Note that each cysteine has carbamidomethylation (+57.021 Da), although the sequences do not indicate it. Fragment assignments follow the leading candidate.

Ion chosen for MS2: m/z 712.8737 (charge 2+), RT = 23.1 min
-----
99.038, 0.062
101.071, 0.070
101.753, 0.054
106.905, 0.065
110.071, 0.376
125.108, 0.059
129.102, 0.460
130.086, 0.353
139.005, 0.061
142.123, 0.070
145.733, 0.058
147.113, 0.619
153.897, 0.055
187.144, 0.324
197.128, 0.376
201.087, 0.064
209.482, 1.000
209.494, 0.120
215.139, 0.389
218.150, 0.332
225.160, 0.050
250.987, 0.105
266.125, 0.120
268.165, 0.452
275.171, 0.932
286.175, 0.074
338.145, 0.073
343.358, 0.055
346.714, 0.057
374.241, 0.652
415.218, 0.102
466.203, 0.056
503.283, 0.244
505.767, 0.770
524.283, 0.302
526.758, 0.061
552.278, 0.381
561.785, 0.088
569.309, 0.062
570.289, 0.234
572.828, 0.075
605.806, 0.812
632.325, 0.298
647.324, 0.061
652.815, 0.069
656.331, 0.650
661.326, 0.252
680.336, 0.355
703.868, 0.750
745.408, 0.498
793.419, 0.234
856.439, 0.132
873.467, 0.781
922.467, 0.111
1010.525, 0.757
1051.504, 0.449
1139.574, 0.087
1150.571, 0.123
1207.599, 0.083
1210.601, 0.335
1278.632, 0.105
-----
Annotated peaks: 147.113 y1 +K; 218.150 y2 +A; 275.171 y3 +G; 374.241 y4 +V; 503.283 y5 +E; 632.325 y6 +E; 745.408 y7 +I; 873.467 y8 +Q; 1010.525 y9 +H; 505.767 y9^2; 1139.574 y10 +E; 570.289 y10^2; 1210.601 y11 +A; 605.806 y11^2; 656.331 y12^2 +T; 215.139 b2 +LT; 286.175 b3 +A; 415.218 b4 +E; 552.278 b5 +H; 680.336 b6 +Q; 793.419 b7 +I; 922.467 b8 +E; 1051.504 b9 +E; 1150.571 b10 +V; 1207.599 b11 +G; 1278.632 b12 +A; 129.102 y1-18; 130.086 y1-17; 856.439 y8-17; 647.324 y12-18^2; 197.128 b2-18; 268.165 b3-18; 187.144 a2; 524.283 a5; 703.868 precursor-18^2; 201.087 internal AE; 266.125 internal HQ; 338.145 internal AEH; 466.203 internal AEHQ; 101.071 Imm-Q; 110.071 Imm-H
Peptide: LTAEHQIEEVGAK
How sure: high
Elemental formula: C61H101N17O22; Bonds covered: 12 of 12; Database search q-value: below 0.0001; Protein's organism: Cupriavidus necator; Neutral mass: 1423.733 Da; Order not fixed by the main ion series: none

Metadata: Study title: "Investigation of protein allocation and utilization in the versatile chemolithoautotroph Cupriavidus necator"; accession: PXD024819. Sample species: Cupriavidus necator H16. Conditions of this sample: strain: H16 (DSM 428); genome: GCA_000009285.2; material: whole cells; setting: chemostat steady state; medium: minimal medium, ammonium limitation (fructose carbon source); dilution rate: 0.25 per hour. Cleaved with trypsin. The mass spectrometer used was Q Exactive HF, with HCD as the fragmentation method.